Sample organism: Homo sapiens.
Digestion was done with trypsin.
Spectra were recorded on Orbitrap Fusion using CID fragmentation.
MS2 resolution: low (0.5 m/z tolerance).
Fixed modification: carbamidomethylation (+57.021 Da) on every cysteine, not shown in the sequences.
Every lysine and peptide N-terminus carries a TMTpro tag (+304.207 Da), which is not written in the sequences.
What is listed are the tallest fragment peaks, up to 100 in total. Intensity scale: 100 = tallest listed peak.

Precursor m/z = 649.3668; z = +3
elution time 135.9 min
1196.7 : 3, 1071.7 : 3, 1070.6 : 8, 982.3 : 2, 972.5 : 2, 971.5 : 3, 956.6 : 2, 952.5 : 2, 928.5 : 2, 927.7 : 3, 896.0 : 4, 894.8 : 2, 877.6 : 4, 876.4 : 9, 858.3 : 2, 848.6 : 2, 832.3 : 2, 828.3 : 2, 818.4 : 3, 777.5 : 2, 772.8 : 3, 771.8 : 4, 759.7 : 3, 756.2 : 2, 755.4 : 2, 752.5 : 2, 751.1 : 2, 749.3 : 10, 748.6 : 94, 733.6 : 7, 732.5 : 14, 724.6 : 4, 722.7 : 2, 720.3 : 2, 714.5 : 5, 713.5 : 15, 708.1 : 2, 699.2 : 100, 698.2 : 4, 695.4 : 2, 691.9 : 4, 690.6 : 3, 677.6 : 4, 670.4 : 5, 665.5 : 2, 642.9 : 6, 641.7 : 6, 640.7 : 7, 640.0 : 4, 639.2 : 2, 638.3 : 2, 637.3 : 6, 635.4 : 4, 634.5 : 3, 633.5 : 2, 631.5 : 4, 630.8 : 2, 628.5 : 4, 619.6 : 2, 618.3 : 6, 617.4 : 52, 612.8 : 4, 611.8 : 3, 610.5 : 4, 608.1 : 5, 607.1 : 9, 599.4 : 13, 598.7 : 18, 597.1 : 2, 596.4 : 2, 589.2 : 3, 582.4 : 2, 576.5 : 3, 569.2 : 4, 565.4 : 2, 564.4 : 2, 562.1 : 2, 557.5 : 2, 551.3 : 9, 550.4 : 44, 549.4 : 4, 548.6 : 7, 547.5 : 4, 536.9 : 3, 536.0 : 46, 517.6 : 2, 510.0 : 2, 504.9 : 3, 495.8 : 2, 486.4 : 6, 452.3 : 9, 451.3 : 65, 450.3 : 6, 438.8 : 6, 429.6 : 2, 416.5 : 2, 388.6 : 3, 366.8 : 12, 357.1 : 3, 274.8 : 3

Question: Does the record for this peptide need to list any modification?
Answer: No, none.

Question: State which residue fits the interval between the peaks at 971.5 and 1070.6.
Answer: Between the peaks lies a gap of 99.1, matching valine (V), for which the residue mass is 99.1.

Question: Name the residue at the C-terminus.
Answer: K, that is, lysine.

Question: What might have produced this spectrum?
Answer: TYTGPFVYYVK, probability 99%

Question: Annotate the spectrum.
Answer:
m/z 451.3: y1
m/z 452.3: y1 M+1
m/z 536.0: b7++
m/z 550.4: y2
m/z 569.2: b2
m/z 610.5: y7++
m/z 617.4: b8++
m/z 670.4: b3
m/z 695.4: y3-H2O
m/z 699.2: b9++
m/z 713.5: y3
m/z 714.5: y3 M+1
m/z 748.6: b10++
m/z 876.4: y4
m/z 877.6: y4 M+1
m/z 971.5: b6
m/z 972.5: b6 M+1
m/z 1070.6: b7
m/z 1071.7: b7 M+1

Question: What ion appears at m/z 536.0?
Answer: m/z 536.0: b7++, the first 7 residues (TYTGPFV), charge 2+.